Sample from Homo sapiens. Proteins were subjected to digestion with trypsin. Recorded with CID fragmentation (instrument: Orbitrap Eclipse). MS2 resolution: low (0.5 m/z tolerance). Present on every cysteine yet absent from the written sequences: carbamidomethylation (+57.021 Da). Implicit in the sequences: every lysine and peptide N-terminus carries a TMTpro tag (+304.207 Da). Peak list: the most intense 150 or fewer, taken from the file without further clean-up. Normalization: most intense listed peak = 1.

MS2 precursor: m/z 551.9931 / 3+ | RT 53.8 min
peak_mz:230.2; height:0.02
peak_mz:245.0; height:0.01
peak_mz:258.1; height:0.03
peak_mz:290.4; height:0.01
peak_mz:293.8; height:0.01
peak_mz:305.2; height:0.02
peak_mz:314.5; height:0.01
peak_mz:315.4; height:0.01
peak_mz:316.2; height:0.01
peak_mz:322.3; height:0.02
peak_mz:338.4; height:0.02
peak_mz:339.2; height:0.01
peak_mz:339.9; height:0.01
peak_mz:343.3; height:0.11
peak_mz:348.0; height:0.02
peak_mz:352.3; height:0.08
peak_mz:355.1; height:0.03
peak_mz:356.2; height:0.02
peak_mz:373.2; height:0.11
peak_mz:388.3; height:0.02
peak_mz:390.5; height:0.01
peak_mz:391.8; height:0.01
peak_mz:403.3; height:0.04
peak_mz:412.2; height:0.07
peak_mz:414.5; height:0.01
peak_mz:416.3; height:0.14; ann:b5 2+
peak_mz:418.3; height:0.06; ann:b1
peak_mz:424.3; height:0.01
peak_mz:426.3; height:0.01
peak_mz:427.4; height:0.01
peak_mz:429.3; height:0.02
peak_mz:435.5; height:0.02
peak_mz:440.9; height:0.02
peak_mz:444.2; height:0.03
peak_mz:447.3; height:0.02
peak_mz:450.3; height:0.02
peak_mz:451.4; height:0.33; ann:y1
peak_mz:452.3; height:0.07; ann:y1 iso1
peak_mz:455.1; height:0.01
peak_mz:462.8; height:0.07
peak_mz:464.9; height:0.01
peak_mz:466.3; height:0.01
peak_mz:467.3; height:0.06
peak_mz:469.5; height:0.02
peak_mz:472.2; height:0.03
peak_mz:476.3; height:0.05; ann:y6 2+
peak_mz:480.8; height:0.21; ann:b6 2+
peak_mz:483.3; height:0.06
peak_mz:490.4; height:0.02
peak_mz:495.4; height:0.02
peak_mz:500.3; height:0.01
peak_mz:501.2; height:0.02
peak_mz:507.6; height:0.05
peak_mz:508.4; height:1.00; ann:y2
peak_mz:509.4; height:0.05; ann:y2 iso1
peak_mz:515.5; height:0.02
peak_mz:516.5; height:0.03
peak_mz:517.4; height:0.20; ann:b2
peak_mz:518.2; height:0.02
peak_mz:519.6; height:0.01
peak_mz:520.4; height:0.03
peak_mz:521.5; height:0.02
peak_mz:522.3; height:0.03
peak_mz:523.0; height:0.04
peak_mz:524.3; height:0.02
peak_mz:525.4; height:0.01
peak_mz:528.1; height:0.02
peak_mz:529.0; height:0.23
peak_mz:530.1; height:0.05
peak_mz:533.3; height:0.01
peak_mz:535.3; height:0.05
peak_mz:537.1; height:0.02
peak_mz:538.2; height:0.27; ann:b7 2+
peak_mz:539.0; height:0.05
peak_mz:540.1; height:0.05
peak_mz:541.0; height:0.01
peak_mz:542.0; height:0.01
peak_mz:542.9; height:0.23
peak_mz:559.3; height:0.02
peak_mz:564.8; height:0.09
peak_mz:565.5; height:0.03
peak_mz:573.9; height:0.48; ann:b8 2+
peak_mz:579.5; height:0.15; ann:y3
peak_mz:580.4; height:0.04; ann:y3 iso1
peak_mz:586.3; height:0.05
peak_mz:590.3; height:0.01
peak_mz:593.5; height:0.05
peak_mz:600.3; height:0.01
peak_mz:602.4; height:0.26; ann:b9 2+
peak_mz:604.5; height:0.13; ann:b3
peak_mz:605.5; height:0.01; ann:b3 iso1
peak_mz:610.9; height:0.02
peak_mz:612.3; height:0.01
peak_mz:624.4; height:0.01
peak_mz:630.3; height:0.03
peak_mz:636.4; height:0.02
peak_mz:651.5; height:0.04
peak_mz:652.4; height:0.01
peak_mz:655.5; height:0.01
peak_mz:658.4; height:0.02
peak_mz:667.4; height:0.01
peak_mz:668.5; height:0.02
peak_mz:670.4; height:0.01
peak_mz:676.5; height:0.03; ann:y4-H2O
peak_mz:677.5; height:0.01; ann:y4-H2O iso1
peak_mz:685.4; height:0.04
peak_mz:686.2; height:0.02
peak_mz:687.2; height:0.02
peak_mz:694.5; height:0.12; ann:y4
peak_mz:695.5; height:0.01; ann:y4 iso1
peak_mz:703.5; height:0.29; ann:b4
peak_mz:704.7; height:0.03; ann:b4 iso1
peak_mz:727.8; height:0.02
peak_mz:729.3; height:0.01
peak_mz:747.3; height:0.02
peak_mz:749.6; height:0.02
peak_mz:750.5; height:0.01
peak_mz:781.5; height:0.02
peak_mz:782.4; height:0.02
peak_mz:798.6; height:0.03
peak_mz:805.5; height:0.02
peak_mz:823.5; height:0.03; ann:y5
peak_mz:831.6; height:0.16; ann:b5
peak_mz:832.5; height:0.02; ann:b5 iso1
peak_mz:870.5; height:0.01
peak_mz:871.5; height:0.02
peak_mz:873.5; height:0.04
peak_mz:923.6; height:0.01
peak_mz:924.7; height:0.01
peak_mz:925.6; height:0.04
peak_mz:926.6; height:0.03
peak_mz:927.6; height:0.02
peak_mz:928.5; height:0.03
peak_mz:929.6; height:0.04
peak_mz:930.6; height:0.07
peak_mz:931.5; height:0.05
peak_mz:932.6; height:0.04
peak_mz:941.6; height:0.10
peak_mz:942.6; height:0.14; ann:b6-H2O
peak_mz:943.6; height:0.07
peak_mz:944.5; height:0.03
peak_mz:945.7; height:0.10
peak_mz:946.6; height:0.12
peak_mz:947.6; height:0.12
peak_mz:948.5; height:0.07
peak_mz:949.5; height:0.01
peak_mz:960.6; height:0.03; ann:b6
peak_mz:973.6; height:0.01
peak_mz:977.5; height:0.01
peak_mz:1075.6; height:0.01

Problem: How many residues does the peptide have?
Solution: Residue count: 10.

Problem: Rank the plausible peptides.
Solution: LVSVQEDAGK 99%

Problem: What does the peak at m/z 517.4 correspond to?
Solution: You are looking at b2 at m/z 517.4, which corresponds to the first 2 residues (LV), charge 1+.

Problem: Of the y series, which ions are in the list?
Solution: y1, y2, y3, y4, y5 and y6.

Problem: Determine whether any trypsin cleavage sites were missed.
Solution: There are none.

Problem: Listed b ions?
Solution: b1, b2, b3, b4, b5, b6, b7, b8 and b9.